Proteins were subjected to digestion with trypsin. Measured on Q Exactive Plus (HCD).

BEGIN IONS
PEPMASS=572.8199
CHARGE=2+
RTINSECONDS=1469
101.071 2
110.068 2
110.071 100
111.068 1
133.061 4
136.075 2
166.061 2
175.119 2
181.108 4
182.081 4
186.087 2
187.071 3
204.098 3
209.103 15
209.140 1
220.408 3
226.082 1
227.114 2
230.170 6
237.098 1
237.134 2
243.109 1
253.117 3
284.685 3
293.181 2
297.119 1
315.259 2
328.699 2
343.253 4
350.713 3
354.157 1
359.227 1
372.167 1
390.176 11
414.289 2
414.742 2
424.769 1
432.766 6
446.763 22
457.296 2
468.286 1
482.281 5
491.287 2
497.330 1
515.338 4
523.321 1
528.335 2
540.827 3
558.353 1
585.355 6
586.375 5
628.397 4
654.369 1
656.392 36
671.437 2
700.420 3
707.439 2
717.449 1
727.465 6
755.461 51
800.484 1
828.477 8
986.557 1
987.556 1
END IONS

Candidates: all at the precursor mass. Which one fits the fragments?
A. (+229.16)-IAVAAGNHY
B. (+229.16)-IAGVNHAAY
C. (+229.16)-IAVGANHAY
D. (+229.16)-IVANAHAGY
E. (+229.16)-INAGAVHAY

Option E.

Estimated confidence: 99%
Annotation:
110.071	imm H
755.461	b6
656.392	b5
446.763	b7 2+
209.103	internal HA
390.176	y3
585.355	b4
230.170	intact tag
727.465	a6
482.281	b8 2+
343.253	b1
628.397	a5
181.108	internal HA-CO
182.081	y1
253.117	y2
186.087	internal NA
315.259	a1
237.134	internal VH
457.296	b2
528.335	b3
136.075	imm Y
209.140	internal VH-CO
372.167	y3-H2O
243.109	internal NAG